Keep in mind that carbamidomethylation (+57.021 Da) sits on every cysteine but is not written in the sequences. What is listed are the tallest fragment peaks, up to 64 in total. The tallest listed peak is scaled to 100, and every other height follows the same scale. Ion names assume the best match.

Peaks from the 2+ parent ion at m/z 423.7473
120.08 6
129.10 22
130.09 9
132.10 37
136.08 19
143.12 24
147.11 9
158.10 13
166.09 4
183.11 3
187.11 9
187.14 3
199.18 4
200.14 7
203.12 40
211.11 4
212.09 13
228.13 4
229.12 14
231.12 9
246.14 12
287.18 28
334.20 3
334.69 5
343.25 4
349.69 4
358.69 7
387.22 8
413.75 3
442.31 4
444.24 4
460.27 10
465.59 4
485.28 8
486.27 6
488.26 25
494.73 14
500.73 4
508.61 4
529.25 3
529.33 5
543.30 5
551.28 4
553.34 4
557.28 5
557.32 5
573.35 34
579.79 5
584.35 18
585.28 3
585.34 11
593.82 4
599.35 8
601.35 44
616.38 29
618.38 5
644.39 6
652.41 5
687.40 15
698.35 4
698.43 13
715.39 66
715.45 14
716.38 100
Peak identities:
715.39	b6
601.35	b5
203.12	a2
132.10	y1
573.35	a5
616.38	y5
488.26	b4
687.40	a6
229.12	y2-NH3
715.45	y6
698.43	y6-NH3
246.14	y2
460.27	a4
231.12	b2
387.22	b3
599.35	y5-NH3
485.28	int. RTIN
228.13	y2-H2O
349.69	b6-NH3++
Candidates, best first: {"MVRTINL": 0.99}
Modifications: none | Chemical formula: C36H67N11O10S | Calculated monoisotopic mass: 845.4793 Da | Precursor error: +0.9 ppm | Matched intensity: 48% | Neutral mass: 845.480 Da | Peptide ends: one end was not made by the enzyme | Order not shown by the fragments: none

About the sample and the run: Peptides were produced with trypsin as the protease. Peptides were fragmented with HCD and the spectra were recorded on Orbitrap Exploris 480.